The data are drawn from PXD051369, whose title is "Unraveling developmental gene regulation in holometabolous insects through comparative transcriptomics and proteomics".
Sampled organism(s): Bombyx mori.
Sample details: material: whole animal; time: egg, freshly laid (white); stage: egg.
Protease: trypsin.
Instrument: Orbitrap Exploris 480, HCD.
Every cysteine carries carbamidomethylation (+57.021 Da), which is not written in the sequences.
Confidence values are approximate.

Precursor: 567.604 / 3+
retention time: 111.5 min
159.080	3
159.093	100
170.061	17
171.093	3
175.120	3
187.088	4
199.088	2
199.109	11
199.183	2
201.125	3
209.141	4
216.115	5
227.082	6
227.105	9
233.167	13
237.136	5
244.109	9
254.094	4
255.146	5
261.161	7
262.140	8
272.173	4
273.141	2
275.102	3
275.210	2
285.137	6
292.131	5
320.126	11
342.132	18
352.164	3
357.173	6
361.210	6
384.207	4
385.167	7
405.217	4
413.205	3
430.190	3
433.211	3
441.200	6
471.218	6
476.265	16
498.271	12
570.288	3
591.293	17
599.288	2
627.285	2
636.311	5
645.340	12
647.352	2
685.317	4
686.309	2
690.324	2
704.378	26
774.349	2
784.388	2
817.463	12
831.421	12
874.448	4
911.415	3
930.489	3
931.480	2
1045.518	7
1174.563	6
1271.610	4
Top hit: WGWPEDVWFHVDK (confidence 0.99)
PTMs: none | Calculated mass: 1699.7783 Da | Explained intensity: 48% | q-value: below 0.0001 | Protein: Coiled-coil domain-containing protein 25 (692794, Q2F6C5) | Location: 31-43 | Organism: Bombyx mori | Neutral mass: 1699.790 Da
Fragment assignments: [(159.093, "imm. W"), (216.115, "a2"), (244.109, "b2"), (262.140, "y2"), (342.132, "internal PED"), (352.164, "internal HVD"), (361.210, "y3"), (384.207, "internal FHV"), (430.190, "b3"), (441.200, "internal PEDV"), (471.218, "internal WFH"), (498.271, "y4"), (570.288, "internal VWFH"), (627.285, "internal PEDVW"), (636.311, "y10++"), (645.340, "y5"), (774.349, "internal PEDVWF"), (831.421, "y6"), (930.489, "y7"), (1045.518, "y8"), (1174.563, "y9"), (1271.610, "y10")]